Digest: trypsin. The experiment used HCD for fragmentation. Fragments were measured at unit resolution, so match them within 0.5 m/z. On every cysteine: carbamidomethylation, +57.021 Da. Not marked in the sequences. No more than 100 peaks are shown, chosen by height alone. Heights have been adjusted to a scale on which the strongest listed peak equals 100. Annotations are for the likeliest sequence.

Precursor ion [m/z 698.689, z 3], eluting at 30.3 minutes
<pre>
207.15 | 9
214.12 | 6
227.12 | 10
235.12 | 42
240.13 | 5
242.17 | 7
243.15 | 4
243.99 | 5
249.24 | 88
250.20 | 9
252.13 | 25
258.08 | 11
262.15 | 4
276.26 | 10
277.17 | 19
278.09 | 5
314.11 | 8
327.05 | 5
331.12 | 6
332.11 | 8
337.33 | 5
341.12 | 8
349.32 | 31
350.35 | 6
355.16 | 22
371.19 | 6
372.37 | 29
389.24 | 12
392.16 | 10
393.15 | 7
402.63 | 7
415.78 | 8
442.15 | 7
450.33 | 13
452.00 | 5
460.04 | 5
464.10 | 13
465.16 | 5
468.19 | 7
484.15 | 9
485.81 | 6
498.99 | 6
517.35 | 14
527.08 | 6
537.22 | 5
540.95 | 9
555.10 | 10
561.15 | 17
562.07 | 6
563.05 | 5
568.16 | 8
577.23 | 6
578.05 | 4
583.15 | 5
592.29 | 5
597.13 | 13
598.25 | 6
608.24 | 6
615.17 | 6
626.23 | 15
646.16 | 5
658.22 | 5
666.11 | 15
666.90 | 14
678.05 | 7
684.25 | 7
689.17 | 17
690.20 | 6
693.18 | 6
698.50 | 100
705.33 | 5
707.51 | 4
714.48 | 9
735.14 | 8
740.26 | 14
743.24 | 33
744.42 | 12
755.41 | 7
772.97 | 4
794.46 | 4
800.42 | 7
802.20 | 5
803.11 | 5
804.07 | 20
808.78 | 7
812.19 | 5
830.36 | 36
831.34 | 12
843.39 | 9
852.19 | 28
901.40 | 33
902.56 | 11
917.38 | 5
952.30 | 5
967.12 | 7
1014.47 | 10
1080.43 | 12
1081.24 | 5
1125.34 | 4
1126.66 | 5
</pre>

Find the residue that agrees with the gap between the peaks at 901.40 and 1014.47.
The residue mass of leucine or isoleucine (L/I) is 113.08, which matches the gap of 113.07.

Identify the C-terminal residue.
Lysine, K.

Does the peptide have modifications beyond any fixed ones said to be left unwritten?
None to report.

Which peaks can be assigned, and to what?
y2 (276.26), y3 (389.24), y4 (517.35), y6 (743.24), y6(2+) (372.37), y7 (830.36), y7(2+) (415.78), y8 (901.40), y9 (1014.47), y12(2+) (678.05), y13(2+) (735.14), y15(2+) (852.19), b2 (277.17), b3 (392.16), b5 (626.23), b6 (740.26), b8 (952.30), b9 (1080.43), b9(2+) (540.95), b10(2+) (597.13), y2-18 (258.08), b5-18 (608.24), a2 (249.24), y6 isotope (744.42), y7 isotope (831.34), y8 isotope (902.56), b9 isotope (1081.24)

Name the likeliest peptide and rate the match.
YIDPHNPDQLASPEKLEK (99%)

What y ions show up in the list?
y2, y3, y4, y6, y7, y8, y9, y12, y13 and y15.

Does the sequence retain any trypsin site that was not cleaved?
1 skipped, after K15.

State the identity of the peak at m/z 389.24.
m/z 389.24, ion y3, the last 3 residues (LEK), charge 1+.

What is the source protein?
Leucine--tRNA ligase (leuS, P36430), residues 503 to 520.